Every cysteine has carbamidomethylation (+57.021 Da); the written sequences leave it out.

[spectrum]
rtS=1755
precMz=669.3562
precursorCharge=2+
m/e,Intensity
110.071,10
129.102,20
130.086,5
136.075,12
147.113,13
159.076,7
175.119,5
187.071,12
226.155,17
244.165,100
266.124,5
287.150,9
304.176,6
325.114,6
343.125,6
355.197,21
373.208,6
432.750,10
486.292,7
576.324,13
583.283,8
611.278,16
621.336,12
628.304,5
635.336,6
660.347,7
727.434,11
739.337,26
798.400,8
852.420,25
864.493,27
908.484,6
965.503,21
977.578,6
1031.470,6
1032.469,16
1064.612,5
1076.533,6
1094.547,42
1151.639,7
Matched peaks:
* 147.11 = y1
* 244.17 = y2
* 373.21 = y3
* 486.29 = y4
* 727.43 = y6
* 864.49 = y7
* 432.75 = y7^2
* 977.58 = y8
* 1064.61 = y9
* 1151.64 = y10
* 576.32 = y10^2
* 187.07 = b2
* 611.28 = b6
* 739.34 = b7
* 852.42 = b8
* 965.50 = b9
* 1094.55 = b10
* 129.10 = y1-H2O
* 130.09 = y1-NH3
* 226.16 = y2-H2O
* 355.20 = y3-H2O
* 343.13 = b4-H2O
* 1076.53 = b10-H2O
* 159.08 = a2
* 583.28 = a6
* 660.35 = parent-H2O^2
* 266.12 = int(HQ)
* 110.07 = immonium H
Possible sequences:
* GESSLHQILEPK (0.99)
Cleavages seen: 10 of 11

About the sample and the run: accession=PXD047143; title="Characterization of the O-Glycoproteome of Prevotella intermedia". The sample originates from Prevotella intermedia ATCC 25611 = DSM 20706. Sample details: strain: ATCC 25611. The digestion used trypsin. Source instrument: Orbitrap Fusion Lumos.